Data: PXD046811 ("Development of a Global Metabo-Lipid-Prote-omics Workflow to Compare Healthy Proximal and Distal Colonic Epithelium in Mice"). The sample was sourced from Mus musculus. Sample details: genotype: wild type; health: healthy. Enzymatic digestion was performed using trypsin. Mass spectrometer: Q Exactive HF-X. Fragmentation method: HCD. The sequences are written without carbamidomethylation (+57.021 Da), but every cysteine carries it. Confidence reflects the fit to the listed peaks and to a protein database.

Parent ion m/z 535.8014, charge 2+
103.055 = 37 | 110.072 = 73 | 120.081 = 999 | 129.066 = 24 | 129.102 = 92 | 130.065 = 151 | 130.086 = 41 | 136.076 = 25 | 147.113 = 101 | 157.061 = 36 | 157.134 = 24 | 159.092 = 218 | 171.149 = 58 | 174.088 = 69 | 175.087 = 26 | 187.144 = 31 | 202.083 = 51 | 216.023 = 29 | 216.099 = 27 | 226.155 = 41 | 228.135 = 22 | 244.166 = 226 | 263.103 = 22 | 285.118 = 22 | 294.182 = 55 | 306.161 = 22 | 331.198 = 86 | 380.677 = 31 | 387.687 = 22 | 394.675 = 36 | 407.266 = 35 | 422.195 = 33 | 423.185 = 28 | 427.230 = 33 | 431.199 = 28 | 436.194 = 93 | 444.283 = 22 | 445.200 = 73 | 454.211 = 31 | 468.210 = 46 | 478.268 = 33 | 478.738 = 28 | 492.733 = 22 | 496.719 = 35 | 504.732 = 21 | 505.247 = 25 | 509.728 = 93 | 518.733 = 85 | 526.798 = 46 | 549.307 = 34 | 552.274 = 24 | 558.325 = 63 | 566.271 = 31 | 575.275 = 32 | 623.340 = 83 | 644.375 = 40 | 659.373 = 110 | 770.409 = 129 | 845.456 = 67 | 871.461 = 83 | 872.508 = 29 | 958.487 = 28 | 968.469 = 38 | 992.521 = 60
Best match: QNALDQLLR (low, 40%); VSLTLFDFK via the M+1 peak (very low, 5%); none of these (low, 55%)
Assigned peaks (first sequence):
103.055 = 37 [unknown] | 110.072 = 73 [unknown] | 120.081 = 999 [unknown] | 129.066 = 24 [unknown] | 129.102 = 92 [unknown] | 130.065 = 151 [unknown] | 130.086 = 41 [unknown] | 136.076 = 25 [unknown] | 147.113 = 101 [unknown] | 157.061 = 36 [unknown] | 157.134 = 24 [unknown] | 159.092 = 218 [unknown] | 171.149 = 58 [unknown] | 174.088 = 69 [unknown] | 175.087 = 26 [unknown] | 187.144 = 31 [unknown] | 202.083 = 51 [unknown] | 216.023 = 29 [unknown] | 216.099 = 27 [unknown] | 226.155 = 41 [unknown] | 228.135 = 22 [unknown] | 244.166 = 226 [unknown] | 263.103 = 22 [unknown] | 285.118 = 22 [unknown] | 294.182 = 55 [unknown] | 306.161 = 22 [unknown] | 331.198 = 86 [unknown] | 380.677 = 31 [unknown] | 387.687 = 22 [unknown] | 394.675 = 36 [unknown] | 407.266 = 35 [unknown] | 422.195 = 33 [unknown] | 423.185 = 28 [unknown] | 427.230 = 33 [b4] | 431.199 = 28 [unknown] | 436.194 = 93 [unknown] | 444.283 = 22 [unknown] | 445.200 = 73 [unknown] | 454.211 = 31 [unknown] | 468.210 = 46 [unknown] | 478.268 = 33 [unknown] | 478.738 = 28 [unknown] | 492.733 = 22 [unknown] | 496.719 = 35 [unknown] | 504.732 = 21 [unknown] | 505.247 = 25 [unknown] | 509.728 = 93 [unknown] | 518.733 = 85 [unknown] | 526.798 = 46 [p-H2O^2] | 549.307 = 34 [unknown] | 552.274 = 24 [unknown] | 558.325 = 63 [unknown] | 566.271 = 31 [unknown] | 575.275 = 32 [unknown] | 623.340 = 83 [unknown] | 644.375 = 40 [y5] | 659.373 = 110 [unknown] | 770.409 = 129 [unknown] | 845.456 = 67 [unknown] | 871.461 = 83 [unknown] | 872.508 = 29 [unknown] | 958.487 = 28 [unknown] | 968.469 = 38 [unknown] | 992.521 = 60 [unknown]
Probably co-isolated: NSTFSELFK/2 at m/z 536.77, with y1 147.113, b2 202.083, y2 294.182, y3 407.266, y5 623.340, y6 770.409, y7 871.461, y8 958.487